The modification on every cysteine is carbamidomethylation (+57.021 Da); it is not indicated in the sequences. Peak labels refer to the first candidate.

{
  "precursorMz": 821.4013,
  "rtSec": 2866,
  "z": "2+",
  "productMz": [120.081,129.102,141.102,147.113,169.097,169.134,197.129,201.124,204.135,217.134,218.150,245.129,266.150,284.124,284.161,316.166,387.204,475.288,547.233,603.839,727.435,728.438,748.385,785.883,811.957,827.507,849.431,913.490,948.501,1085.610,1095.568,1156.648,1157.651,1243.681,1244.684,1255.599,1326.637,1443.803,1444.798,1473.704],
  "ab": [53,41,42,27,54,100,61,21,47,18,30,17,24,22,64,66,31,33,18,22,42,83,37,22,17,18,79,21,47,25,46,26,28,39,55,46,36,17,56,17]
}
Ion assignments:
y1 +K	147.11
y2 +G	204.14
y5 +TGI	475.29
y8 +GTD	748.39
y9 +T	849.43
y10 +V	948.50
y11 +F	1095.57
y12 +C	1255.60
y13 +A	1326.64
y14 +F	1473.70
y15²⁺ +P	785.88
b2 +AP	169.10
b3 +F	316.17
b4 +A	387.20
b5 +C	547.23
y1-H2O	129.10
a2	141.10
internal-VT	201.12
internal-PF-CO	217.13
internal-PF	245.13
Imm-F	120.08
Assignment: APFACFVTGTDTGIGK - very high, 99%
Calculated monoisotopic mass: 1640.7868 Da | Explained intensity: 52% | Bond coverage: 11 of 15 | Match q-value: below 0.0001 | Species: Cupriavidus necator | Residues whose order the peaks leave open: G9-D11, T12-I14

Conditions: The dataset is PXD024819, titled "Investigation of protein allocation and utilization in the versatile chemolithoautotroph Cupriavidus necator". Sample origin: Cupriavidus necator H16. The study asks how the chemolithoautotroph Cupriavidus necator H16 allocates its proteome across growth conditions. Cells were grown in chemostats limited by fructose, formate, succinate or ammonium, with the dilution (growth) rate raised stepwise from 0.05 to 0.25 per hour. Steady-state proteomes were quantified label-free and used to constrain a resource balance analysis model. Sample details: strain: H16 (DSM 428); genome: GCA_000009285.2; material: whole cells; setting: chemostat steady state; medium: minimal medium, ammonium limitation (fructose carbon source); dilution rate: 0.20 per hour. The proteins underwent trypsin digestion. How were the spectra acquired? On Q Exactive HF, using HCD.